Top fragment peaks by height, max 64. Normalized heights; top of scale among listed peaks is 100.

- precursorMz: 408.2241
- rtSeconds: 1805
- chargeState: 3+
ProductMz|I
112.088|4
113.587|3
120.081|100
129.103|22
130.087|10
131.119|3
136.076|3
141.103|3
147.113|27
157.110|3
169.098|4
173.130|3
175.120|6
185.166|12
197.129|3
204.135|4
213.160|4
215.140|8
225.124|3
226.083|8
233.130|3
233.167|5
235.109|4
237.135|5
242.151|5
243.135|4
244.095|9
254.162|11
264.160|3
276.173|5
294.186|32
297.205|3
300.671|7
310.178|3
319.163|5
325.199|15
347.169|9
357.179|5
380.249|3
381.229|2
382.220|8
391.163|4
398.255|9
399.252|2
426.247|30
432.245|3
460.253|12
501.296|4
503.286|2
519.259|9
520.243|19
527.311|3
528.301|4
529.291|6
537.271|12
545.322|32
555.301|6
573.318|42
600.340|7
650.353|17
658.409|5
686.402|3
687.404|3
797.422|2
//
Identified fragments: R-NH3 immonium = 112.09; F immonium = 120.08; y1-H2O = 129.10; y1-NH3 = 130.09; PA-CO internal = 141.10; y1 = 147.11; PA internal = 169.10; b2-NH3 = 237.14; LQ internal = 242.15; QD internal = 244.10; b2 = 254.16; y2-H2O = 276.17; y2 = 294.19; a3 = 297.21; b3 = 325.20; LQD internal = 357.18; QDF internal = 391.16; a4 = 398.26; b4 = 426.25; y4-H2O = 519.26; y4-NH3 = 520.24; y4 = 537.27; a5 = 545.32; b5-H2O = 555.30; b5 = 573.32; y5 = 650.35; a6 = 658.41; b6 = 686.40; y6 = 797.42
Putative peptide: RPATFLQDFK (confidence 0.99)
Molecular formula: C57H87N15O15 | Calculated mass: 1221.6506 Da | Bond coverage: 7 of 9 | Order not shown by the fragments: R1-P2, Q7-D8

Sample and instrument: Enzyme used for proteolysis: trypsin. Fragmentation = HCD.